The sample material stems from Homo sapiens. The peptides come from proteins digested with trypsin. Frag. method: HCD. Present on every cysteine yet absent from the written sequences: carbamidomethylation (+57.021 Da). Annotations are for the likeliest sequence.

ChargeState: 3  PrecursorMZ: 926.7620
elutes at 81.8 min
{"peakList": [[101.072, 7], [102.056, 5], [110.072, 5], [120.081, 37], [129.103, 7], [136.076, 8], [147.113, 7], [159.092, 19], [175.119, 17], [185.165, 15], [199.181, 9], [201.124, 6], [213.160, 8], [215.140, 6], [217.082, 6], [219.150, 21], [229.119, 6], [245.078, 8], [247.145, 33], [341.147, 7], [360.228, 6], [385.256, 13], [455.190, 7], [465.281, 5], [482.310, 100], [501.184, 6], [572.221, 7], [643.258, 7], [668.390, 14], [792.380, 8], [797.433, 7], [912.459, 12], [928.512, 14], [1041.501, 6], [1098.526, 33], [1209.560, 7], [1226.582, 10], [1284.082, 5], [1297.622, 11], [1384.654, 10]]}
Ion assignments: y1 at 175.119; y3 at 385.256; y4 at 482.310; y5 at 668.390; y6 at 797.433; y7 at 912.459; y8 at 1041.501; y9 at 1098.526; y10 at 1226.582; y11 at 1297.622; y12 at 1384.654; b2 at 247.145; b3 at 360.228; b7 at 792.380; y4-NH3 at 465.281; y10-NH3 at 1209.560; a2 at 219.150; int. LT at 215.140; int. TD at 217.082; int. ED at 245.078; int. PNE at 341.147; int. PNEN at 455.190; imm. Q at 101.072; imm. E at 102.056; imm. F at 120.081; imm. W at 159.092
Suggested sequence: VFLTDTDPNENFSAQGEDEWPPLR isolated at M+1, 90%
Modifications: none
Explained intensity: 79%
Backbone bonds with an ion: 14 of 23
Species: Homo sapiens